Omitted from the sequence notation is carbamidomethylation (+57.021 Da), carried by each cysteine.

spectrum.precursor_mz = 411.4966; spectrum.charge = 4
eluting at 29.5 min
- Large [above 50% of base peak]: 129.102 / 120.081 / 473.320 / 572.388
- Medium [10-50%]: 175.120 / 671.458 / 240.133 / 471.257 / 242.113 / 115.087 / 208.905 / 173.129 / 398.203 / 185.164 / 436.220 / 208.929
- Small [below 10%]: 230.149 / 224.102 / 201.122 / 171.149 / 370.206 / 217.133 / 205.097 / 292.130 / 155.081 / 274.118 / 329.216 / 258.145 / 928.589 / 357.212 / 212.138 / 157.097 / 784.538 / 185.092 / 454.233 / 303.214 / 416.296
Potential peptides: {"TKPSGPFGSLVVGIKR": "firm"}
Theoretical neutral mass: 1641.9566 Da; Precursor mass error: +0.4 ppm; Matched intensity: 85%; Bond coverage: 10 of 15; Residues the ladder does not order: T1-K2, P3-G5, P6-F7, G8-S9
Ions assigned:
  175.120 y(1)
  303.214 y(2)
  416.296 y(3)
  473.320 y(4)
  572.388 y(5)
  671.458 y(6)
  784.538 y(7)
  928.589 y(9)
  230.149 b(2)
  471.257 b(5)
  212.138 b(2)-H2O
  454.233 b(5)-NH3
  129.102 int VG-CO
  155.081 int GP
  157.097 int VG
  173.129 int SL-CO
  185.092 int PS
  201.122 int SL
  205.097 int FG
  224.102 int PSG-H2O
  240.133 int GSL-H2O
  242.113 int PSG
  258.145 int GSL
  274.118 int FGS-H2O
  292.130 int FGS
  357.212 int GSLV
  370.206 int KPSG
  120.081 imm F

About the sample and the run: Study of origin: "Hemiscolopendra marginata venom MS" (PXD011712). Organism of origin: Hemiscolopendra marginata. Conditions of this sample: material: whole venom; treatment: spiked with E. coli protein standards. The digesting enzyme was trypsin. Spectra from Q Exactive.